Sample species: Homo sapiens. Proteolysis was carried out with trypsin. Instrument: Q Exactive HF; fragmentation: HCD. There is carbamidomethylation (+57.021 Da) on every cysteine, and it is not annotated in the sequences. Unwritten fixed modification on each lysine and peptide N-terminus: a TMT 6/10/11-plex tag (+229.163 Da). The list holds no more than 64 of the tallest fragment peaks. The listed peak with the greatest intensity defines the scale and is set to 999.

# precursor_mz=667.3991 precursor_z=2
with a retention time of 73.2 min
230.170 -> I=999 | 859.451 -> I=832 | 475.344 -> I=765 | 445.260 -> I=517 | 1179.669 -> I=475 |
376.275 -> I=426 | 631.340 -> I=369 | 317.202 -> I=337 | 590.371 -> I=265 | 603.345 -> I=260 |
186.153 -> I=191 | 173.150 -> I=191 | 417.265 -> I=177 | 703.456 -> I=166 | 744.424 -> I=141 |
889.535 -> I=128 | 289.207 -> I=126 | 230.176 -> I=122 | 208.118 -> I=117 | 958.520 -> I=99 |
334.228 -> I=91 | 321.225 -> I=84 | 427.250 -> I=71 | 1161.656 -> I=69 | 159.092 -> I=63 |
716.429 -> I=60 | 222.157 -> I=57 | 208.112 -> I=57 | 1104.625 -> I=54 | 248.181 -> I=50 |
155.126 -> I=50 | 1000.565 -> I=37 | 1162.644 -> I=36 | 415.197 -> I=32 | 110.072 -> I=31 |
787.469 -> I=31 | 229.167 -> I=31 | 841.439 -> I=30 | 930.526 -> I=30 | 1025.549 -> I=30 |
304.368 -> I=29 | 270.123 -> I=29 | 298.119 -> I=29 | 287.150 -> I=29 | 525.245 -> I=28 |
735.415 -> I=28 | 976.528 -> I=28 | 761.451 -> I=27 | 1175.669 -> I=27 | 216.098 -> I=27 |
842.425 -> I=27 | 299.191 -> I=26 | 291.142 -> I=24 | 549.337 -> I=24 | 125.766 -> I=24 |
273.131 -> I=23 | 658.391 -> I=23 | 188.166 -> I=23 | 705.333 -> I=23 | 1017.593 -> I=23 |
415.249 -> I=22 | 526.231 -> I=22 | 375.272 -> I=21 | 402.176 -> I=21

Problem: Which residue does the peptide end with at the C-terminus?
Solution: Residue: lysine (K).

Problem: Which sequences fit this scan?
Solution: SQWLDVK (99%)

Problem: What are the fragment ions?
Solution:
mz,ion
159.092,W immonium
230.170,whole tag
289.207,a1
317.202,b1
376.275,y1
415.197,internal WLD
417.265,a2
427.250,b2-H2O
445.260,b2
475.344,y2
590.371,y3
603.345,a3
631.340,b3
658.391,parent-H2O 2+
703.456,y4
716.429,a4
744.424,b4
841.439,b5-H2O
842.425,b5-NH3
859.451,b5
889.535,y5
930.526,a6
958.520,b6
1000.565,y6-NH3
1017.593,y6

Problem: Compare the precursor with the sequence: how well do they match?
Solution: Calc. m/z 667.3976, error +2.2 ppm.

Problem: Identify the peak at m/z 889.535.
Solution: Peak m/z 889.535 -> y5: the last 5 residues (WLDVK), charge 1+.

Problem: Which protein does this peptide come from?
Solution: Glutathione S-transferase Mu 3 (GSTM3, P21266), residues 48 to 54.

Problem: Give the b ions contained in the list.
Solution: b1, b2, b3, b4, b5 and b6.